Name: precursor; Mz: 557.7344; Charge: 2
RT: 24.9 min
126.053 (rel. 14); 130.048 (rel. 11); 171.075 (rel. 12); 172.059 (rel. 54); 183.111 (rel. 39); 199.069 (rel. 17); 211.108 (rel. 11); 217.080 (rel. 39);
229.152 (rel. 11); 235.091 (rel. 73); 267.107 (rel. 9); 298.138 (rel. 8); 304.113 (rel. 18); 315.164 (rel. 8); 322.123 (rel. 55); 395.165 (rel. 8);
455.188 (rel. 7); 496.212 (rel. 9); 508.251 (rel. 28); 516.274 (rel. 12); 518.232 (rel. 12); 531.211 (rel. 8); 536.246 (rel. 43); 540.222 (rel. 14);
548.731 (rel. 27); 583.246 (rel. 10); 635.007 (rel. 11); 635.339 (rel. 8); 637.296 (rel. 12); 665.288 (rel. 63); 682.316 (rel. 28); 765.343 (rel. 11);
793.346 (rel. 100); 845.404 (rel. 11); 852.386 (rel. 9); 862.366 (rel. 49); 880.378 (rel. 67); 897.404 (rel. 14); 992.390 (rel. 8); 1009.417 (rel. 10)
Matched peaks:
183.111: a2
211.108: b2
217.080: y2-H2O
235.091: y2
267.107: HE internal
298.138: b3
304.113: y3-H2O
322.123: y3
395.165: HEQ internal
455.188: STHE internal
496.212: b9-H2O^2
508.251: a5
518.232: b5-H2O
536.246: b5
548.731: p-H2O^2
637.296: a6
665.288: b6
793.346: b7
852.386: a8
862.366: b8-H2O
880.378: b8
992.390: b9-NH3
1009.417: b9
First choice: [Gln->pyro-Glu]-QVSTHEQSES - 0.99
Mods: cyclisation to pyroglutamate on the N-terminus; Formula: C44H67N13O21; Theoretical neutral mass: 1113.4574 Da; Mass error: -2.9 ppm; Share of listed intensity explained: 74%; Bonds covered: 7 of 9; Protein match: Filaggrin (FLG, P20930); Species: Homo sapiens; Observed mass: 1113.454 Da

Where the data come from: Sample origin: Homo sapiens. Experimental condition: material: tear fluid; extract: endogenous peptides (10 kDa filtrate). These peptides were analyzed without prior protease digestion. Recorded with HCD fragmentation (instrument: Orbitrap Eclipse).